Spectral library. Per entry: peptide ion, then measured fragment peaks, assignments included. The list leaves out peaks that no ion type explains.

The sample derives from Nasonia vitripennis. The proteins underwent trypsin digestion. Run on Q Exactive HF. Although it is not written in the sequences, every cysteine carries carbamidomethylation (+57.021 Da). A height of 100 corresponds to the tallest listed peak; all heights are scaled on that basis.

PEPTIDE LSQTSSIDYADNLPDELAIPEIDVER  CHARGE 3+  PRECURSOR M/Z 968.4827
201.1230 3 b(2)
213.0866 7 internal PD
342.1292 19 internal PDE
403.2303 6 y(3)
429.2218 8 y(7)++
455.2137 9 internal LPDE
518.2546 3 y(4)
526.2493 9 internal PDELA
631.3418 6 y(5)
639.3391 4 internal PDELAI
699.3698 3 b(7)-H2O
760.3841 4 y(6)
832.4065 4 b(8)
840.4092 3 y(7)-NH3
857.4349 100 y(7)
970.5181 20 y(8)
995.4642 3 b(9)
1041.5564 20 y(9)
1154.6416 5 y(10)
1390.6426 5 b(13)-H2O
1391.6353 6 b(13)-NH3
1408.6583 13 b(13)
1495.7625 15 y(13)
Confidence: probable, 90%

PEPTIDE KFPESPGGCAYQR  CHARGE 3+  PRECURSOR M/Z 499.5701
120.0810 44 F immonium
133.0430 56 C(cam) immonium
136.0757 98 Y immonium
158.0925 13 y(1)-NH3
175.1189 91 y(1)
276.1719 18 b(2)
286.1501 19 y(2)-NH3
303.1779 30 y(2)
314.1347 39 internal PES
454.7055 47 y(8)++
466.2408 74 y(3)
502.2618 13 b(4)
537.2777 100 y(4)
571.2866 23 b(5)-H2O
589.2985 38 b(5)
697.3054 33 y(5)
754.3307 38 y(6)
811.3506 71 y(7)
908.3991 16 y(8)
Confidence: secure, 99%

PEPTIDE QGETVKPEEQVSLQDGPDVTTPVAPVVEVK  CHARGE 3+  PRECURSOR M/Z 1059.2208
312.1545 4 internal PDV
375.2237 4 y(3)
469.2876 4 y(9)++
474.2888 4 y(4)
484.2028 10 internal PEEQ
497.2362 10 b(5)-H2O
498.2182 5 b(5)-NH3
515.2458 9 b(5)
583.2708 9 internal PEEQV
643.3419 4 b(6)
647.8126 5 b(12)-H2O++
670.4130 42 y(6)
741.4478 20 y(7)
826.3929 5 b(15)-NH3++
937.5693 100 y(9)
1038.6179 38 y(10)
1126.5281 5 b(10)
1139.6633 75 y(11)
1208.5740 10 b(11)-NH3
1225.5957 16 b(11)
1238.7255 9 y(12)
1295.5884 9 b(12)-NH3
1312.6240 4 b(12)
1407.7007 4 b(13)-H2O
1408.6976 5 b(13)-NH3
1425.7150 14 b(13)
1450.8181 21 y(14)
1507.8279 18 y(15)
1553.7722 10 b(14)
1622.8750 18 y(16)
1651.7916 9 b(15)-NH3
1668.7878 14 b(15)
Confidence: secure, 99%

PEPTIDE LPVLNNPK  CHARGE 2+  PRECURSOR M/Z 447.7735
70.0656 26 P immonium
72.0813 23 V immonium
84.0811 10 K-NH3 immonium
86.0968 100 L/I immonium
129.1021 19 y(1)-H2O
147.1123 12 y(1)
183.1489 8 a(2)
211.1433 9 b(2)
244.1651 5 y(2)
391.2306 42 y(7)++
472.2490 5 y(4)
585.3333 21 y(5)
684.4055 12 y(6)
Confidence: secure, 99%

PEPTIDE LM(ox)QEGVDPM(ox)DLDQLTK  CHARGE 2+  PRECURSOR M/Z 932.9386
129.1019 51 y(1)-H2O
130.0857 13 y(1)-NH3
147.1124 26 y(1)
197.1279 15 b(2)-CH4SO
248.1601 21 y(2)
261.1266 42 b(2)
315.1286 12 internal QEG
325.1844 12 b(3)-CH4SO
357.1759 22 internal LDQ
389.1846 24 b(3)
489.2996 19 y(4)
518.2192 18 b(4)
604.3256 15 y(5)
674.3076 16 b(6)
717.4041 18 y(6)
793.8715 12 y(14)-H2O++
1012.5281 50 y(9)-CH4SO
1076.5281 100 y(9)
1127.5544 22 y(10)-CH4SO
1191.5505 46 y(10)
1290.6147 12 y(11)
1347.6420 31 y(12)
1476.6912 12 y(13)
1587.7290 12 y(14)-NH3
Confidence: secure, 99%